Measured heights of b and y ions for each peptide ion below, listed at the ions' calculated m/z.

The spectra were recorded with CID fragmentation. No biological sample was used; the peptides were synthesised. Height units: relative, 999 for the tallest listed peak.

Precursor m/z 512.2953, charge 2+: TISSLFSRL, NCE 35
215.139	272	b2
288.203	61	y2
302.171	242	b3
375.235	121	y3
405.229	61	y7(2+)
446.748	424	b8(2+)
502.287	121	b5
522.303	454	y4
635.388	61	y5
722.420	91	y6
809.452	999	y7
892.489	91	b8

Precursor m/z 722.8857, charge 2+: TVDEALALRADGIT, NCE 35
233.150	20	y2
290.171	30	y3
316.150	40	b3
405.198	40	y4
445.193	30	b4
476.235	100	y5
485.272	40	b9(2+)
516.230	60	b5
520.790	10	b10(2+)
578.304	70	b11(2+)
606.815	689	b12(2+)
622.828	50	y12(2+)
629.314	100	b6
632.336	529	y6
663.357	999	b13(2+)
672.362	50	y13(2+)
700.351	190	b7
745.420	310	y7
813.435	190	b8
816.457	350	y8
929.541	140	y9
969.536	400	b9
1000.579	60	y10
1040.573	210	b10
1129.621	20	y11
1155.600	300	b11
1212.622	370	b12
1244.648	90	y12
1325.706	40	b13

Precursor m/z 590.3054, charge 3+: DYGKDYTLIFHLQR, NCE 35
175.119	26	y1
277.164	205	y4(2+)
279.098	51	b2
303.178	103	y2
350.698	307	y5(2+)
407.240	128	y6(2+)
416.262	461	y3
464.214	128	b4
478.722	128	b8(2+)
514.306	77	y8(2+)
535.264	51	b9(2+)
553.320	794	y4
579.241	128	b5
595.838	77	y9(2+)
653.351	615	y10(2+)
677.327	154	b11(2+)
700.389	999	y5
717.399	179	y11(2+)
733.869	103	b12(2+)
742.304	26	b6
745.909	973	y12(2+)
797.899	51	b13(2+)
813.473	231	y6
843.352	128	b7
926.557	51	y7
956.436	333	b8
1069.520	154	b9
1216.589	77	b10

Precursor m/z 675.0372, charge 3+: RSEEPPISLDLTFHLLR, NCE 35
201.147	30	y3(2+)
244.140	20	b2
251.616	10	b4(2+)
269.677	100	y4(2+)
288.203	150	y2
300.143	70	b5(2+)
343.211	120	y5(2+)
348.669	150	b6(2+)
373.183	80	b3
393.735	140	y6(2+)
401.287	270	y3
405.211	30	b7(2+)
448.727	240	b8(2+)
450.277	360	y7(2+)
502.226	759	b4
505.269	50	b9(2+)
507.790	80	y8(2+)
538.346	659	y4
562.783	190	b10(2+)
564.332	170	y9(2+)
599.278	490	b5
607.848	150	y10(2+)
619.325	110	b11(2+)
664.390	20	y11(2+)
669.849	30	b12(2+)
685.414	739	y5
696.331	10	b6
712.917	20	y12(2+)
743.383	30	b13(2+)
761.443	310	y13(2+)
786.462	999	y6
809.415	819	b7
811.912	250	b14(2+)
825.964	30	y14(2+)
868.454	350	b15(2+)
896.447	320	b8
899.546	390	y7
924.996	340	b16(2+)
934.002	60	y16(2+)
1009.531	120	b9
1014.573	529	y8
1124.558	480	b10
1127.657	120	y9
1214.689	190	y10
1237.642	70	b11
1327.773	20	y11
1338.690	40	b12
1485.758	40	b13